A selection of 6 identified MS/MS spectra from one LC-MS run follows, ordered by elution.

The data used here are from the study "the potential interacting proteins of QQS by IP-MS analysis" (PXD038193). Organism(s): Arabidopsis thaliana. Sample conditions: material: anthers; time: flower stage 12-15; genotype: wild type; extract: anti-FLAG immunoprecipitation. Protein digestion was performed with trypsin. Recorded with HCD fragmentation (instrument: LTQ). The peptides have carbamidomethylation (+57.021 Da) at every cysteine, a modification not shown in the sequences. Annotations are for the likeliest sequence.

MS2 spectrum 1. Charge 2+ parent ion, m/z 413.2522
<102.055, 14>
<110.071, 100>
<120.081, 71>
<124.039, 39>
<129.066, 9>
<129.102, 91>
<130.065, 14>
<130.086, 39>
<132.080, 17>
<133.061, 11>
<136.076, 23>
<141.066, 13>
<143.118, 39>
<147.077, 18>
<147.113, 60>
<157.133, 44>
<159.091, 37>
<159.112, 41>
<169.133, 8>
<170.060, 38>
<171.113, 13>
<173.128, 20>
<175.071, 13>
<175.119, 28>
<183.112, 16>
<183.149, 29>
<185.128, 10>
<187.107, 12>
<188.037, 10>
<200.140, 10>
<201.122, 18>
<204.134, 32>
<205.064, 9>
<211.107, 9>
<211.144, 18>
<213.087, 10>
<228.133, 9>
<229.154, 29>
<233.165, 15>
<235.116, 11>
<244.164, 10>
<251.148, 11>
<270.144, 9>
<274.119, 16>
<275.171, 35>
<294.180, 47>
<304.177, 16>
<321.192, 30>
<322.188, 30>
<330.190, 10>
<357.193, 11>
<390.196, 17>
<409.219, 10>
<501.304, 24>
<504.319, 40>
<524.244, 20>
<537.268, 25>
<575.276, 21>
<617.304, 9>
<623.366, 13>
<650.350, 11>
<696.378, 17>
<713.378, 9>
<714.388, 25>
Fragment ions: imm H = 110.071, imm F = 120.081, y1-H2O = 129.102, y1-NH3 = 130.086, y1 = 147.113, a2 = 157.133, b2 = 185.128, y2 = 294.180, b3-H2O = 304.177, y5^2+ = 321.192, b3 = 322.188, y4 = 504.319
Top hit: ALHPIFK (0.90)
Precursor error: -1.2 ppm | Intensity explained: 38% | Organism: Arabidopsis thaliana | Residues whose order the peaks leave open: A1-L2, P4-I5

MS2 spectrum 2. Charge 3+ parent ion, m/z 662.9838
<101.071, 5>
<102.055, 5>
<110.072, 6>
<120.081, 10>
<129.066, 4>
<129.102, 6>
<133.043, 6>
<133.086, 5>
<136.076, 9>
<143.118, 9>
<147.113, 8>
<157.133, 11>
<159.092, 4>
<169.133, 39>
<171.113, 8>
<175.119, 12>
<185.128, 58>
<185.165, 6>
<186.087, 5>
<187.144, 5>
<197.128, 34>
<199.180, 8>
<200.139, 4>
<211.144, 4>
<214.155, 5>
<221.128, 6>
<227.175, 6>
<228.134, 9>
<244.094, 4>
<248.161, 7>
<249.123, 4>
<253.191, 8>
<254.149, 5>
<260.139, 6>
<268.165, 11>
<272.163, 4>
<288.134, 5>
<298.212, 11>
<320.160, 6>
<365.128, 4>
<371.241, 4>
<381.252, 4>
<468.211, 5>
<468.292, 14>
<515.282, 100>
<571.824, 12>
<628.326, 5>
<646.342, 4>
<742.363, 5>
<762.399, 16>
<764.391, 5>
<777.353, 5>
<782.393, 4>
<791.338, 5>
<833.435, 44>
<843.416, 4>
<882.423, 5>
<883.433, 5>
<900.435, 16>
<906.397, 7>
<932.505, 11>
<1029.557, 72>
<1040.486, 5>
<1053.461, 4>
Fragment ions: a1 = 101.071, imm E = 102.055, imm C(cam) = 133.043, y1 = 175.119, a2 = 214.155, y3 = 371.241, b5-NH3 = 468.211, y4 = 468.292, y5 = 628.326, y6 = 742.363, y7 = 843.416, y8-H2O = 882.423, y8-H2O M+1 = 883.433, y8 = 900.435
Top hit: QLGADVECTLGTNCPPVR (0.90)
Precursor error: -0.2 ppm | Intensity explained: 13% | Residues whose order the peaks leave open: Q1-L10, P16-V17

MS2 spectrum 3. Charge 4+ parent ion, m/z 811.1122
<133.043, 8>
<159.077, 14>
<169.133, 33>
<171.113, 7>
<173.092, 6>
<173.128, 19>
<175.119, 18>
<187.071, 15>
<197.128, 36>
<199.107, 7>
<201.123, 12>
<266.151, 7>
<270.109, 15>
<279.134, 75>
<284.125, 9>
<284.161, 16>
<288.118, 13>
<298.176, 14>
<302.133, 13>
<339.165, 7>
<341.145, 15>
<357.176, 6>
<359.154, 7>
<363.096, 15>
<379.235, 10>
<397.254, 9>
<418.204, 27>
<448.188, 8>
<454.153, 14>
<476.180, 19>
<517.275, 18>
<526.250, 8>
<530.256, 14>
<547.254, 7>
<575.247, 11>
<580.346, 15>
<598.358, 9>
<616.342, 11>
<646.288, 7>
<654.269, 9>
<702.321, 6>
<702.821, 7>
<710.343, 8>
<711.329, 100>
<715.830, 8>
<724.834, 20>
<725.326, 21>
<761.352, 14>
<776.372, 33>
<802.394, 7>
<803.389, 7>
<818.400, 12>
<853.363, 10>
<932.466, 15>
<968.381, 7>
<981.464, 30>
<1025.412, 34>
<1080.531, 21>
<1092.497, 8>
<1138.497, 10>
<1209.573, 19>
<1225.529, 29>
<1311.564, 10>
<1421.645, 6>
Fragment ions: imm C(cam) = 133.043, a2 = 159.077, y1 = 175.119, b2 = 187.071, b3-H2O = 270.109, b3 = 288.118, b4-H2O = 341.145, int(SAPT) = 357.176, b4 = 359.154, y4 = 418.204, y5 = 517.275, y6 = 616.342, y14-H2O^2+ = 715.830, y14^2+ = 724.834, y7 = 776.372, y9 = 932.466, y10 = 1092.497
Top hit: DATAAGVNVHYYEDESAPTGTCGVCVVGGER (0.90)
Precursor error: +3.4 ppm | Intensity explained: 24% | Residues whose order the peaks leave open: D1-A2, A5-A17, P18-T21, G23-V24, G28-E30

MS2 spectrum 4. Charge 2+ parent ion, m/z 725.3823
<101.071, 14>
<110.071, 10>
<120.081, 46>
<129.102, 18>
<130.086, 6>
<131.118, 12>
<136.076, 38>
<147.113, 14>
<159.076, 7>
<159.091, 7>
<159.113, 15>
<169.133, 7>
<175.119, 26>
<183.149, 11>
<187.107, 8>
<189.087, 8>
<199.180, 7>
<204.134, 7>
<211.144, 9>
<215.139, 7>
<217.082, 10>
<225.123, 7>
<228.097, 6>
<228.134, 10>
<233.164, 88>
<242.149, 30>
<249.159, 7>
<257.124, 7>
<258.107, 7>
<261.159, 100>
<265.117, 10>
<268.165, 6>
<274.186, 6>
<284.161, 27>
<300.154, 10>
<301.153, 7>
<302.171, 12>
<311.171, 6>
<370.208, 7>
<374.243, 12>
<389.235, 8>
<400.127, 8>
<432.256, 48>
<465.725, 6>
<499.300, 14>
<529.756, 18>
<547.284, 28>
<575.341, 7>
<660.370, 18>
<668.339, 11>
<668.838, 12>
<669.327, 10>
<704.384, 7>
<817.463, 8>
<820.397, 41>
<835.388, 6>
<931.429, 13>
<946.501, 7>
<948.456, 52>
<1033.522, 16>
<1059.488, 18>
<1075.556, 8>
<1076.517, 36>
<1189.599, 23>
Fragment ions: imm Q = 101.071, imm F = 120.081, int(GT) = 159.076, y1 = 175.119, a2 = 233.164, int(LQ) = 242.149, int(QQ) = 257.124, b2 = 261.159, y2 = 274.186, int(LQQ) = 370.208, b3 = 374.243, y4 = 432.256, y8-H2O^2+ = 465.725, y9-H2O^2+ = 529.756, y5 = 547.284, y6 = 660.370, y11^2+ = 668.838, y7 = 820.397, y8-NH3 = 931.429, y8 = 948.456, y9-NH3 = 1059.488, y9 = 1076.517, y10 = 1189.599
Top hit: LFLQQCIDGTVR (0.99)
Precursor error: +3.8 ppm | Intensity explained: 61% | Residues whose order the peaks leave open: G9-T10

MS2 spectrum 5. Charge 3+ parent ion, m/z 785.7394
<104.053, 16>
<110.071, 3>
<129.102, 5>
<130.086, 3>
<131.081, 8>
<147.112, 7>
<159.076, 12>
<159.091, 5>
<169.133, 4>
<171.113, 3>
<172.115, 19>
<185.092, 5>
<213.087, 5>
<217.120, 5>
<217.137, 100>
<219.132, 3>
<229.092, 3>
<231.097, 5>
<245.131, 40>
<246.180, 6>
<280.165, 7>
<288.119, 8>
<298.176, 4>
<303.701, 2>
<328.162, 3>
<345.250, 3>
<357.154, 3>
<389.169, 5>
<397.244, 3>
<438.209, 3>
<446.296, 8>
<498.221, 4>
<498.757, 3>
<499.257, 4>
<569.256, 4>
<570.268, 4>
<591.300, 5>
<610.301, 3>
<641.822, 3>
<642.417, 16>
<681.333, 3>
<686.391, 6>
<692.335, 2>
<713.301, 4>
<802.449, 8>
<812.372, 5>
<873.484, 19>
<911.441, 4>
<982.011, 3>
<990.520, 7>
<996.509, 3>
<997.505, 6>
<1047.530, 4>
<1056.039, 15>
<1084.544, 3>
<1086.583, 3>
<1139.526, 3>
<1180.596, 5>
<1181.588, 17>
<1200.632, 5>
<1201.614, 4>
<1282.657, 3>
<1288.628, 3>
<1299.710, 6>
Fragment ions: imm M = 104.053, imm H = 110.071, y1-H2O = 129.102, y1-NH3 = 130.086, y1 = 147.112, int(VA) = 171.113, a2 = 217.137, int(NN) = 229.092, b2 = 245.131, y2 = 246.180, int(PVT-H2O) = 280.165, int(PVT) = 298.176, int(VNN) = 328.162, y3 = 345.250, int(PVTV) = 397.244, int(VSNH) = 438.209, y4 = 446.296, y6 = 642.417, b13^2+ = 692.335, y7 = 802.449, y8 = 873.484, y19-NH3^2+ = 982.011, y19^2+ = 990.520, y20-NH3^2+ = 1047.530, y20^2+ = 1056.039, y10 = 1086.583, y11 = 1200.632, y12 = 1299.710
Top hit: MIMGSVSNHVVNNVACPVTVVK (0.99)
Precursor error: +2.3 ppm | Intensity explained: 62% | Organism: Arabidopsis thaliana | Residues whose order the peaks leave open: M1-I2, G4-V10, P17-V18

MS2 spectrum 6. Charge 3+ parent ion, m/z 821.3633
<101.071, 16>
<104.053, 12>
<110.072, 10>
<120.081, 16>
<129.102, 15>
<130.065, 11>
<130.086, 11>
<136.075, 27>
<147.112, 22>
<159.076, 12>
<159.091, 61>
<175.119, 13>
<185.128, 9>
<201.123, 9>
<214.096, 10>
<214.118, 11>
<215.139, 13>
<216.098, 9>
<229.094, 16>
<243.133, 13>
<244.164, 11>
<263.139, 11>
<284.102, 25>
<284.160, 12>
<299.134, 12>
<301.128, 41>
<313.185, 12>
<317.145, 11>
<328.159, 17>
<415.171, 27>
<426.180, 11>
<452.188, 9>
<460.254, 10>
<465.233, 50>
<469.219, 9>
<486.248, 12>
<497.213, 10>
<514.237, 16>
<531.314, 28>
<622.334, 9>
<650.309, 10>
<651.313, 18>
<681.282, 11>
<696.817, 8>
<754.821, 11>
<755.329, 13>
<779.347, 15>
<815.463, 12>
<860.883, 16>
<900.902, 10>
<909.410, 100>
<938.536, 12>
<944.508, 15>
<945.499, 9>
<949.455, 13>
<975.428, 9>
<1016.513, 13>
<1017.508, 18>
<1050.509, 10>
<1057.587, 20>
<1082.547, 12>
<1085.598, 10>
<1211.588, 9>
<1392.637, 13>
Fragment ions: imm M = 104.053, imm H = 110.072, imm F = 120.081, y1-H2O = 129.102, y1-NH3 = 130.086, imm Y = 136.075, y1 = 147.112, imm W = 159.091, int(NV) = 214.118, int(NN) = 229.094, b2-NH3 = 284.102, b2 = 301.128, int(NNV) = 328.159, b3 = 415.171, int(PPCA) = 426.180, a4 = 486.248, b4-NH3 = 497.213, b4 = 514.237, y11^2+ = 696.817, y14^2+ = 860.883, y15-NH3^2+ = 900.902, y15^2+ = 909.410, y11 = 1392.637
Top hit: WNNVMPPCAPTDLNHEEFYK (0.90)
Precursor error: -6.1 ppm | Intensity explained: 49% | Residues whose order the peaks leave open: W1-N2, P7-A9, P10-Y19